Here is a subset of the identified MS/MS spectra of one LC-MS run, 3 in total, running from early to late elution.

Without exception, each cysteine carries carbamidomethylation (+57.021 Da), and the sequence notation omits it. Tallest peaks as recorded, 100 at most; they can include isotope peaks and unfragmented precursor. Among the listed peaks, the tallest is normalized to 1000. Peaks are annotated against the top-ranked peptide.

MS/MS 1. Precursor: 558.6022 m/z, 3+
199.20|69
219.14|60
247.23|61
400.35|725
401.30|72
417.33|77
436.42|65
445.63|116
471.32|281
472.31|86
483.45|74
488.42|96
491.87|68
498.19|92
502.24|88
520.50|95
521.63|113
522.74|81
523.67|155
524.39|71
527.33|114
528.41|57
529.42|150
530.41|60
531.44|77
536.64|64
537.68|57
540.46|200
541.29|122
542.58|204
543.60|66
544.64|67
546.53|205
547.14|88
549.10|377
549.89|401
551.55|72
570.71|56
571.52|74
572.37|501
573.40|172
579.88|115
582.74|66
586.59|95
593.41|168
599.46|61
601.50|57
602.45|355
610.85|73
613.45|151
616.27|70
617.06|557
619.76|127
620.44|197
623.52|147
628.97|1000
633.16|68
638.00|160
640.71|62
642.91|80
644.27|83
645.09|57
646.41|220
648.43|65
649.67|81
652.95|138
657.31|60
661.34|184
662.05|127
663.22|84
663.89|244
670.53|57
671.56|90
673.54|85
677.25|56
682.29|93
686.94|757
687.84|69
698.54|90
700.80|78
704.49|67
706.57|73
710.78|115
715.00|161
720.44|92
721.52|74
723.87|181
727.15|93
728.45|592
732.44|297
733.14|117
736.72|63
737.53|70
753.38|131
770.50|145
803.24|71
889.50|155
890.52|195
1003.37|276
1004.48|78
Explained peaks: 400.35 (y3 +PQR), 471.32 (y4 +A), 572.37 (y5 +T), 671.56 (y6 +V), 436.42 (y8++ +AE), 529.42 (y9++ +W), 579.88 (y10++ +T), 644.27 (y11++ +E), 737.53 (y12++ +W), 617.06 (b5), 803.24 (b6 +W), 1003.37 (b8 +AE), 502.24 (b8++), 602.45 (b10++ +VT), 638.00 (b11++ +A), 728.45 (y12-H2O++), 498.19 (b4-H2O), 628.97 (b11-H2O++), 401.30 (y3 isotope), 472.31 (y4 isotope), 573.40 (y5 isotope), 1004.48 (b8 isotope)
Sequences that fit:
  EAWETWAEVTAPQR (0.99)
PTMs: none
Precursor neutral mass: 1672.785 Da

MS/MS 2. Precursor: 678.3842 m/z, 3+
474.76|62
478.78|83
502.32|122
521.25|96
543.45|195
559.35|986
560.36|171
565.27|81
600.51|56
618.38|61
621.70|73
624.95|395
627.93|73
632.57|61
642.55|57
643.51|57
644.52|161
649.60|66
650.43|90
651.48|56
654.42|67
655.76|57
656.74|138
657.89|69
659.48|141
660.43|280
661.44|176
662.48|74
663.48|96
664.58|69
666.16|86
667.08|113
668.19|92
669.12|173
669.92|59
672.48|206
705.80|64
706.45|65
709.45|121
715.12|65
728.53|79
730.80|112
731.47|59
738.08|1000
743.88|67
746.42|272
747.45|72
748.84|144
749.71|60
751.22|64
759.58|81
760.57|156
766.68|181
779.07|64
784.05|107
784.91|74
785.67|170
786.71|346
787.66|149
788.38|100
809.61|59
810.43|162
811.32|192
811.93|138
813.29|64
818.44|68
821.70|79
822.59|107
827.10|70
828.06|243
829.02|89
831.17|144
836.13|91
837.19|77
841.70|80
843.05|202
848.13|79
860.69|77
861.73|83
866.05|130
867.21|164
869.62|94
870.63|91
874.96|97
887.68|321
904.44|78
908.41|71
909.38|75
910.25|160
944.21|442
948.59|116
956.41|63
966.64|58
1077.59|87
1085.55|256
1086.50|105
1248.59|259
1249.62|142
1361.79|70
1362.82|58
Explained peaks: 502.32 (y4), 559.35 (y5 +G), 672.48 (y6 +L), 948.59 (y8 +YI), 474.76 (y8++), 1077.59 (y9 +E), 644.52 (y11++ +PL), 521.25 (b4), 618.38 (b5 +P), 746.42 (b6 +Q), 478.78 (b8++ +PL), 1085.55 (b9 +E), 543.45 (b9++), 1248.59 (b10 +Y), 624.95 (b10++), 1361.79 (b11 +I), 738.08 (b12++ +L), 766.68 (b13++ +G), 831.17 (b14++ +E), 887.68 (b15++ +I), 944.21 (b16++ +L), 654.42 (y6-H2O), 560.36 (y5 isotope), 747.45 (b6 isotope), 1086.50 (b9 isotope), 1249.62 (b10 isotope), 1362.82 (b11 isotope)
Sequences that fit:
  FPYIPQPLEYILGEILK (0.99)
PTMs: none
Precursor neutral mass: 2032.131 Da

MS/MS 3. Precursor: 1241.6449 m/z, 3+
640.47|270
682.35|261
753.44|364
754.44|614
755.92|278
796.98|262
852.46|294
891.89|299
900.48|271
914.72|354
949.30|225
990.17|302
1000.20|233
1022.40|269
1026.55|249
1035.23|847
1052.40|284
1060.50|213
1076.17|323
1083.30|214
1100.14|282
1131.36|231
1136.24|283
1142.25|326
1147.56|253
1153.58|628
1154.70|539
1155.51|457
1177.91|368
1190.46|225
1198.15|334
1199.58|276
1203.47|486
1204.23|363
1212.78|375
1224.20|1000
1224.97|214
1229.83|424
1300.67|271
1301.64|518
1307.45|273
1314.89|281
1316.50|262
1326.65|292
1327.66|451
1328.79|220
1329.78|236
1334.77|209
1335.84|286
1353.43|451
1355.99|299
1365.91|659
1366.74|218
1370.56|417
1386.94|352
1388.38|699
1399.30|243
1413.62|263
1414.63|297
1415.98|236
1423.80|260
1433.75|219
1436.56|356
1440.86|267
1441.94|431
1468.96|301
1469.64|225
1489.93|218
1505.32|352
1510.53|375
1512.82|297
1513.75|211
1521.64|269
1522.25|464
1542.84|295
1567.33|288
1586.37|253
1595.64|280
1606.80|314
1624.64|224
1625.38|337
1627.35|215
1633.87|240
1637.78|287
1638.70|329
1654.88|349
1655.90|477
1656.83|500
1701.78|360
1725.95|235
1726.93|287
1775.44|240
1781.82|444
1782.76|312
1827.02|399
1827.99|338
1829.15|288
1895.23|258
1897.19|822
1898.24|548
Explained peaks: 682.35 (y6), 753.44 (y7 +A), 852.46 (y8 +V), 1153.58 (y11 +GED), 1300.67 (y12 +F), 1413.62 (y13 +L), 1512.82 (y14 +V), 1781.82 (y17 +PTA), 891.89 (y17++), 949.30 (y18++ +D), 1035.23 (y20++ +AT), 1142.25 (y22++ +TL), 1327.66 (b12), 1440.86 (b13 +L), 1654.88 (b15 +TL), 1725.95 (b16 +A), 1827.02 (b17 +T), 1436.56 (b27++), 1521.64 (b29++ +VA), 1701.78 (b33++), 1423.80 (b13-NH3), 1154.70 (y11 isotope), 1328.79 (b12 isotope), 1513.75 (y14 isotope), 1726.93 (b16 isotope), 1782.76 (y17 isotope), 1827.99 (b17 isotope)
Sequences that fit:
  MNLVQAINNTLDLTLATDPTAVLFGEDVAFGGVFR (0.90)
PTMs: none
Precursor neutral mass: 3721.913 Da

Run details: Species: Magallana gigas. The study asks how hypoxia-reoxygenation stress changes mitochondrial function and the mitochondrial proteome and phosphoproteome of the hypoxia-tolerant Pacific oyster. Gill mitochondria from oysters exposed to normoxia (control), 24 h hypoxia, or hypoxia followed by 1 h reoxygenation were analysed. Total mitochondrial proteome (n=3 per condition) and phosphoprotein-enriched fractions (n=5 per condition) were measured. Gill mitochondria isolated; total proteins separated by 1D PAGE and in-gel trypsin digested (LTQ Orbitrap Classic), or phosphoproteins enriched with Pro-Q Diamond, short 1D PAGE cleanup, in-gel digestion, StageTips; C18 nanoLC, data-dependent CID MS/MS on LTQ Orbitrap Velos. Recorded for this sample: material: gill mitochondria; extract: phosphoprotein-enriched mitochondrial proteins. Digestion was done with trypsin. Fragmentation technique: CID. Low-resolution MS/MS; allow 0.5 m/z on fragment masses.